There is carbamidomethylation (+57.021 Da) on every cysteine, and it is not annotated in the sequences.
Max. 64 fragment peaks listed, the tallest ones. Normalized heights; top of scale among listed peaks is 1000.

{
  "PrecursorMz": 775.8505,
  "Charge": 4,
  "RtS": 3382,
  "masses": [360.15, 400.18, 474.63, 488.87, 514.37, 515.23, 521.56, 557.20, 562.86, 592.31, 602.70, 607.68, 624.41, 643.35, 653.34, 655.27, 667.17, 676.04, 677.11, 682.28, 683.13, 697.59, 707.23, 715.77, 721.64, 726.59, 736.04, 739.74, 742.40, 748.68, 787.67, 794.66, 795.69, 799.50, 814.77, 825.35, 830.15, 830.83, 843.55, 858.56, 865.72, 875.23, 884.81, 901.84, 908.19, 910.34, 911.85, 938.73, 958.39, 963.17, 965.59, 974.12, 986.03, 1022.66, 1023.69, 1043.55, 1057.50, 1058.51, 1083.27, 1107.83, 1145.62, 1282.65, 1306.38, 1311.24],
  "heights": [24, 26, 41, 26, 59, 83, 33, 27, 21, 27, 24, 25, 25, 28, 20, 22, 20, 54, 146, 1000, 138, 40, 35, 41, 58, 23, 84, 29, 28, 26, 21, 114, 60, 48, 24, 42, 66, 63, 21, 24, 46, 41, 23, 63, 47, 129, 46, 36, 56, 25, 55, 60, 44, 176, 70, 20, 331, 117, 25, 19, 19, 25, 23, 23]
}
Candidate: KLYDYCDVPQCAAPS(+27.99)FDCGKPQVEPK
Match confidence: unlikely
Runners-up: KLYDYCDVPQCAAPSFDCGK(+27.99)PQVEPK [unlikely]
The doubt is over which residue is modified.
Fragment assignments (best match):
y18+++ 682.28
y14++ 794.66
b6 843.55
y16++ or b23+++ 910.34
b7 958.39
y17++ 974.12
y18++ 1022.66
b8 1057.50
b8 13C 1058.51
b10 1282.65

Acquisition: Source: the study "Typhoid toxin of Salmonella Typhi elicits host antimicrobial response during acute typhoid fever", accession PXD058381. The sample originates from Homo sapiens. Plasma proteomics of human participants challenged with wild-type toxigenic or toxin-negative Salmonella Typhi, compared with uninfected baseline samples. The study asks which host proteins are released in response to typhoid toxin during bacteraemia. The sample: material: blood plasma, immunodepleted of 14 abundant proteins. The peptides come from proteins digested with trypsin. Run on LTQ Orbitrap Elite, fragmented with CID. Fragment masses are of low resolution, good to about 0.5 m/z.